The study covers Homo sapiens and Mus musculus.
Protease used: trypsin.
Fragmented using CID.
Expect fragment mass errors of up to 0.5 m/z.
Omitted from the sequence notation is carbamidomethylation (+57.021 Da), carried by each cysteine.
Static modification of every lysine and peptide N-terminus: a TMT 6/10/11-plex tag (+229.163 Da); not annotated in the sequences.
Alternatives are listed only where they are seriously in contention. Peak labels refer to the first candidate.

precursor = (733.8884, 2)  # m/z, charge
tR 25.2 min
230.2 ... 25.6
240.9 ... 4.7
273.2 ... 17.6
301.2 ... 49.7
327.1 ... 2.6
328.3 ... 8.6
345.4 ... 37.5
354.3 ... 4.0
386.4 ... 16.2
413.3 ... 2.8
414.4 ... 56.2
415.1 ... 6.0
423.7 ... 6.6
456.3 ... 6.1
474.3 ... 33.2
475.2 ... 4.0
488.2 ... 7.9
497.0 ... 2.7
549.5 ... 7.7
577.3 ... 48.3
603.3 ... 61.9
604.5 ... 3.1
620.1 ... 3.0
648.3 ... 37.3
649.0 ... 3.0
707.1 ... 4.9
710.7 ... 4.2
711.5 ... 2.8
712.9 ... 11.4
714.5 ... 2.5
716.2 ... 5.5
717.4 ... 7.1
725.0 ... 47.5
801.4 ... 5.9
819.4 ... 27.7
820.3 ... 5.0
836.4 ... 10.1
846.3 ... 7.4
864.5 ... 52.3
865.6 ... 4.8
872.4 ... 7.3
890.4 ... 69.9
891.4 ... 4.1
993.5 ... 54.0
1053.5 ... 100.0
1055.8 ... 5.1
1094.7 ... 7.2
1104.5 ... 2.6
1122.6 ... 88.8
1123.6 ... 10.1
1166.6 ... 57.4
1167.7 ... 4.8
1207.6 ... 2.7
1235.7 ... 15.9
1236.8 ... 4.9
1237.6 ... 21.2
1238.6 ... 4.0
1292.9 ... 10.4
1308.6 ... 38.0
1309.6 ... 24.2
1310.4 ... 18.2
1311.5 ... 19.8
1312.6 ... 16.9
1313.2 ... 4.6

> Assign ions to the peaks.
345.4	y3 +IGR
474.3	y4 +E
603.3	y5 +E
819.4	y7 +SE
890.4	y8 +A
1053.5	y9 +Y
1166.6	y10 +L
301.2	b1 +A
414.4	b2 +L
577.3	b3 +Y
648.3	b4 +A
864.5	b6 +SE
993.5	b7 +E
1122.6	b8 +E
1235.7	b9 +I
328.3	y3-NH3
456.3	y4-H2O
801.4	y7-H2O
872.4	y8-H2O
717.4	b5-H2O
1104.5	b8-H2O
273.2	a1
386.4	a2
549.5	a3
836.4	a6
1207.6	a9
725.0	parent-H2O²⁺
475.2	y4+i
604.5	y5+i
820.3	y7+i
865.6	b6+i
891.4	y8+i
1123.6	b8+i
1167.7	y10+i
1236.8	b9+i

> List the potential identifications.
1. ALYASEEEIGR [confident]

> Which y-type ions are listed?
y3, y4, y5, y7, y8, y9 and y10.